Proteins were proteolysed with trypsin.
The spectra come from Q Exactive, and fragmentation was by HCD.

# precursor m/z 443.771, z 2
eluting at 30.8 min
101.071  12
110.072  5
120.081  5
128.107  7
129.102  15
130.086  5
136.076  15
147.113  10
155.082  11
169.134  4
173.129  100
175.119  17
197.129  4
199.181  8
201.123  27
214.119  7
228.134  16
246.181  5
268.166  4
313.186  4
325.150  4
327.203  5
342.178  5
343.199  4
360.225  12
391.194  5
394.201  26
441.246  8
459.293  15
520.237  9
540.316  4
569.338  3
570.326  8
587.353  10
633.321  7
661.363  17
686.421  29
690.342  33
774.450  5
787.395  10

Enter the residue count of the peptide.
The peptide has 8 residues.

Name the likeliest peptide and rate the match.
TVVQVNVK
Match probability: 99%

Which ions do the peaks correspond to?
101.071 [Imm-Q] | 129.102 [y_1-H2O] | 130.086 [y_1-NH3] | 147.113 [y_1] | 173.129 [a_2] | 201.123 [b_2] | 214.119 [int VN] | 228.134 [int VQ] | 246.181 [y_2] | 313.186 [int VNV] | 327.203 [int VVQ] | 342.178 [int QVN] | 343.199 [y_3-NH3] | 360.225 [y_3] | 441.246 [int VQVN] | 459.293 [y_4] | 570.326 [y_5-NH3] | 587.353 [y_5] | 686.421 [y_6]

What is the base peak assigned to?
m/z 173.129, ion a_2, the first 2 residues (TV), charge 1+, minus CO.

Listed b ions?
b2.

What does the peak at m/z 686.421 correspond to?
Assignment for m/z 686.421: y_6, i.e. the last 6 residues (VQVNVK), charge 1+.

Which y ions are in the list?
y1, y2, y3, y4, y5 and y6.